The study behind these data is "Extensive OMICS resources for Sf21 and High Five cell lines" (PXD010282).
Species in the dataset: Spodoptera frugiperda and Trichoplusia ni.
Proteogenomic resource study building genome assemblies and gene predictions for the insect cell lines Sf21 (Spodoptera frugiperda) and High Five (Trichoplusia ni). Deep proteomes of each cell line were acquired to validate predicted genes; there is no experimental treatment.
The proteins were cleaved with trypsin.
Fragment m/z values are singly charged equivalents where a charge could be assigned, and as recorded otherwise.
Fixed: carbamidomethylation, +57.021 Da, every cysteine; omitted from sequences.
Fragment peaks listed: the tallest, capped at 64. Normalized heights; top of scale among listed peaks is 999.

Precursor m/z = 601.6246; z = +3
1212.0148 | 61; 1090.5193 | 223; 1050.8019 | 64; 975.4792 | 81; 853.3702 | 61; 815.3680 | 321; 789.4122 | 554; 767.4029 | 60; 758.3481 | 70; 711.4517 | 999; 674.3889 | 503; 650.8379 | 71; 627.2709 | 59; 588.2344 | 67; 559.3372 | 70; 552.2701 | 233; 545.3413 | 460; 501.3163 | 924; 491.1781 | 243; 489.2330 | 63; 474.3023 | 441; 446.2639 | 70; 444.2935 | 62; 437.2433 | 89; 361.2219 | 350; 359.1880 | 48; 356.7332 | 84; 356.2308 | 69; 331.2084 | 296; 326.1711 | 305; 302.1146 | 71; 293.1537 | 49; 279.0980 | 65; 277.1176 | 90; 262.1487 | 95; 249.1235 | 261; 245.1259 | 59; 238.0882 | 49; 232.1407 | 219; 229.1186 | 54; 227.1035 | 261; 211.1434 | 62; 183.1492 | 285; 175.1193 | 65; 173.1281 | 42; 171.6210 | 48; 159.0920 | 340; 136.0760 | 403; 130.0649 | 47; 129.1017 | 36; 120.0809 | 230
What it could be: {"FEPEPIDWDEAIVSR": "99%"}
Modified residues: none; Chemical formula: C82H119N19O27; Mass error: -0.2 ppm; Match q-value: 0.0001
Interpreted peaks:
120.0809: imm F
159.0920: imm W
175.1193: y1
245.1259: y2-NH3
249.1235: a2
262.1487: y2
277.1176: b2
326.1711: PID internal
361.2219: y3
437.2433: PEPI internal
474.3023: y4
545.3413: y5
552.2701: PEPID internal
650.8379: y11²⁺
674.3889: y6
789.4122: y7
975.4792: y8
1090.5193: y9